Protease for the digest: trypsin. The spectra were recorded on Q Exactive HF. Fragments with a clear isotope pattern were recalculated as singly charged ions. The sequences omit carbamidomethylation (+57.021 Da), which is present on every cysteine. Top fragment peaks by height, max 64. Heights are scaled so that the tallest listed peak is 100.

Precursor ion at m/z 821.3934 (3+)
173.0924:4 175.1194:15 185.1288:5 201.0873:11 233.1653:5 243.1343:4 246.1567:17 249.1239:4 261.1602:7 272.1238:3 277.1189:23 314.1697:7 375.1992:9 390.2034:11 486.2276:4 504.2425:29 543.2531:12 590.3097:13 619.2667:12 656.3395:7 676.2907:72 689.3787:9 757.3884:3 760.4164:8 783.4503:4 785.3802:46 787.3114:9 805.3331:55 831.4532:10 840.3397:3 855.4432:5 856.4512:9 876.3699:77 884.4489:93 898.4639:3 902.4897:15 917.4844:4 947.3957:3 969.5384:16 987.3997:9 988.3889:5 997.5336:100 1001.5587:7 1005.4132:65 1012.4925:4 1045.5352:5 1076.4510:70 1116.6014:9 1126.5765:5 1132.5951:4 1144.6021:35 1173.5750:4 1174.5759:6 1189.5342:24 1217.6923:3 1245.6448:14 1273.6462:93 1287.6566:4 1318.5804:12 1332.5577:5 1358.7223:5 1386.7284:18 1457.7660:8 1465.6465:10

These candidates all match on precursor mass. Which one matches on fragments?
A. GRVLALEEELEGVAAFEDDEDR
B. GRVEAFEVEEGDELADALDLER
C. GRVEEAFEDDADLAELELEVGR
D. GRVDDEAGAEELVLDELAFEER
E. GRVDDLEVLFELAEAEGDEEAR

The peptide is GRVDDLEVLFELAEAEGDEEAR (E). Counting the matched b and y ions gives 3 for A, 3 for B, 1 for C, 3 for D and 22 for E.

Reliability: high
Peak annotations: 173.0924 (internal AE-CO), 175.1194 (y1), 185.1288 (internal LA), 201.0873 (internal AE), 233.1653 (internal LF-CO), 243.1343 (internal LE), 246.1567 (y2), 249.1239 (internal FE-CO), 261.1602 (internal LF), 272.1238 (internal AEA), 277.1189 (internal FE), 314.1697 (internal ELA), 375.1992 (y3), 390.2034 (internal LFE), 486.2276 (y4-H2O), 504.2425 (y4), 543.2531 (b5), 619.2667 (y5), 656.3395 (b6), 676.2907 (y6), 757.3884 (a7), 785.3802 (b7), 805.3331 (y7), 856.4512 (a8), 876.3699 (y8), 884.4489 (b8), 969.5384 (a9), 987.3997 (y9-H2O), 988.3889 (y9-NH3), 997.5336 (b9), 1005.4132 (y9), 1076.4510 (y10), 1116.6014 (a10), 1144.6021 (b10), 1189.5342 (y11), 1245.6448 (a11), 1273.6462 (b11), 1318.5804 (y12), 1386.7284 (b12), 1457.7660 (b13), 1465.6465 (y13)